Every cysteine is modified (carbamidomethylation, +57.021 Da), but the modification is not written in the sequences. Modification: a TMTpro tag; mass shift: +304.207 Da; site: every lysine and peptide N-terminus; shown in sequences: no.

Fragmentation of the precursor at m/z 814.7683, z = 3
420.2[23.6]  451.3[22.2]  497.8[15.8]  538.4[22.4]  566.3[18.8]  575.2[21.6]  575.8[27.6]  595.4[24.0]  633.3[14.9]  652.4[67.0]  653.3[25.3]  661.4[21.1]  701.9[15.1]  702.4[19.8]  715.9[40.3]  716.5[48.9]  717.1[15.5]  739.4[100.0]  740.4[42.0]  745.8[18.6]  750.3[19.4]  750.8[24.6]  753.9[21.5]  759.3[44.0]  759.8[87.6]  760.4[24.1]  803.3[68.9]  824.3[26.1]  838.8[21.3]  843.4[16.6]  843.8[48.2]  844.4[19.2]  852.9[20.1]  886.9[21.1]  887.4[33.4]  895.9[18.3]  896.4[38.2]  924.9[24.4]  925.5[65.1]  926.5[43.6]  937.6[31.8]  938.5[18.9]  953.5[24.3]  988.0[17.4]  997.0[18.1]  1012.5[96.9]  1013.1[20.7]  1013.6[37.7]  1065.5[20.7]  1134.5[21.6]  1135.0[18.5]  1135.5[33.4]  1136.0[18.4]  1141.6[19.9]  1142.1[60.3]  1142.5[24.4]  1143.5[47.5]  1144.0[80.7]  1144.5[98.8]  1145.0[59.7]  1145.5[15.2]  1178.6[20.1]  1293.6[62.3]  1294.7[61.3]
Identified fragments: 451.3 y_1, 538.4 y_2, 595.4 y_3, 652.4 y_4, 739.4 y_5, 925.5 y_6, 1012.5 y_7, 575.8 y_8++, 753.9 y_12++, 420.2 b_1, 661.4 b_3, 824.3 b_4, 937.6 b_5, 1065.5 b_7, 1178.6 b_8, 1293.6 b_9, 715.9 b_10++, 759.8 b_11++, 852.9 b_12++, 896.4 b_13++, 997.0 b_16++, 750.3 b_11-H2O++, 886.9 b_13-H2O++, 653.3 y_4 isotope, 740.4 y_5 isotope, 926.5 y_6 isotope, 938.5 b_5 isotope, 1294.7 b_9 isotope
Interpretation: DLQYIGALDHSWSGGSK
Estimated confidence: 99%
Modified residues: only the fixed ones | Molecular formula: C97[13C]14H170N24[15N]4O33 | Error: -0.2 ppm | Protein: phospholipase C (KY5_5660, A0A291QGJ5) | Protein's organism: Streptomyces formicae | Measured neutral mass: 2441.283 Da

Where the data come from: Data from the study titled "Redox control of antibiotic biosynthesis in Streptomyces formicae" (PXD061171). Source species: Streptomyces formicae. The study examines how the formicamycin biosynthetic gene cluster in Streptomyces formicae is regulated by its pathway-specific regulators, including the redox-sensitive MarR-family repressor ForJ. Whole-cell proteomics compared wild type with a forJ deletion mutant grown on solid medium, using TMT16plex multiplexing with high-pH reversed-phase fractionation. Experimental condition: material: whole-cell biomass; medium: SFM agar; time: 5 days growth. Digestion: trypsin. Fragmentation by CID; spectra measured on Orbitrap Eclipse. Fragment m/z values are accurate only to about 0.5.